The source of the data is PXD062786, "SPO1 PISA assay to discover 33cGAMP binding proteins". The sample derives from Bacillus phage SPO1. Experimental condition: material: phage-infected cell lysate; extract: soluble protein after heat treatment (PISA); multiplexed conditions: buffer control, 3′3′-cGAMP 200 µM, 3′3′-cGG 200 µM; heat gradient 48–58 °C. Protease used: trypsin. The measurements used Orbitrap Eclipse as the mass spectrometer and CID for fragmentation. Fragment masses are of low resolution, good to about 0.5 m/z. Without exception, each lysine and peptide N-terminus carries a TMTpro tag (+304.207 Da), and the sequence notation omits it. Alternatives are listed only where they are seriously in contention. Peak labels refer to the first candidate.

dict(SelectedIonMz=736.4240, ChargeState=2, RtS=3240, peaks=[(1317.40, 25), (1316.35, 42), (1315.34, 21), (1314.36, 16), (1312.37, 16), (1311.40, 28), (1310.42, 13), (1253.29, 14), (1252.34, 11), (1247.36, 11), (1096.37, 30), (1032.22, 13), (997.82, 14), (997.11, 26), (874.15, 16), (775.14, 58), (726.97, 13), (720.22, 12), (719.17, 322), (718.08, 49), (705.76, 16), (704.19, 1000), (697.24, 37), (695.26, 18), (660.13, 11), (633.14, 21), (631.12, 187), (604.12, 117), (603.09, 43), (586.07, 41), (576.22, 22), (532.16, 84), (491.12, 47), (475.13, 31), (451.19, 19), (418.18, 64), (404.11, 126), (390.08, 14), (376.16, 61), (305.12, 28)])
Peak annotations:
451.19  y1
697.24  y3
1096.37  y7
376.16  b1
475.13  b2
532.16  b3
775.14  b5
Interpretation: AVGQDVM(ox)K, 90%
Mods: oxidation on M7; Error: -1.8 ppm; Cleavages seen: 5 of 7; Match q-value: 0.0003; Residues whose order the peaks leave open: Q4-D5, V6-M7